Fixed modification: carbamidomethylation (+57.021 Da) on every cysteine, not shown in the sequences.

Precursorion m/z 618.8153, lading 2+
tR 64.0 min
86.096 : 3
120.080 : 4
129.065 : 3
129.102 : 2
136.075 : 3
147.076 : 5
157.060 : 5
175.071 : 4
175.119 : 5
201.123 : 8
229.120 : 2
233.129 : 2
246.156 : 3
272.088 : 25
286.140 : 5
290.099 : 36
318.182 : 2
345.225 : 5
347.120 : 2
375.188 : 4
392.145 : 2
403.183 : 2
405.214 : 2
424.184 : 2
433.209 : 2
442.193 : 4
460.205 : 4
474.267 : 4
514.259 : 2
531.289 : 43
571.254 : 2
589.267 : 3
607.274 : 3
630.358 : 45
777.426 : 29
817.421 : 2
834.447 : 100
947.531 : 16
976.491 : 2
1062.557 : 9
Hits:
1) SSDLGFVGEVAR (high, 99%)
Mods: none; Formula: C53H85N15O19; Matched intensity: 95%; Bonds covered: 10 of 11; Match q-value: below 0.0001; Source protein: acetylglutamate kinase (KIW84_050929, A0A9D5AD54); Location: 194-205; Organism: Pisum sativum; Stretches of unproven order: none
Interpreted peaks: 86.096 -> imm(L/I), 120.080 -> imm(F), 147.076 -> a2, 157.060 -> b2-H2O, 175.071 -> b2, 175.119 -> y1, 201.123 -> int. DL-CO, 229.120 -> int. DL, 246.156 -> y2, 272.088 -> b3-H2O, 286.140 -> int. DLG, 290.099 -> b3, 318.182 -> int. LGF, 345.225 -> y3, 375.188 -> a4, 403.183 -> b4, 433.209 -> int. DLGF, 442.193 -> b5-H2O, 460.205 -> b5, 474.267 -> y4, 514.259 -> y5-NH3, 531.289 -> y5, 589.267 -> b6-H2O, 607.274 -> b6, 630.358 -> y6, 777.426 -> y7, 817.421 -> y8-NH3, 834.447 -> y8, 947.531 -> y9, 1062.557 -> y10

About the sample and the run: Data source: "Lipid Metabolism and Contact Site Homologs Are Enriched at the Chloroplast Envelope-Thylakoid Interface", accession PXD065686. Species sampled: Lathyrus oleraceus. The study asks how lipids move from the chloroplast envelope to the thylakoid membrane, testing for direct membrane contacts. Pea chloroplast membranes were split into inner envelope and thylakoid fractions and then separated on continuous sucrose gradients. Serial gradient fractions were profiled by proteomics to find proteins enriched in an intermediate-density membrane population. Experimental condition: material: chloroplast membrane fraction; extract: sucrose gradient membrane fraction, in-gel tryptic digest. The sample was digested using trypsin. The spectra were recorded on Orbitrap Eclipse.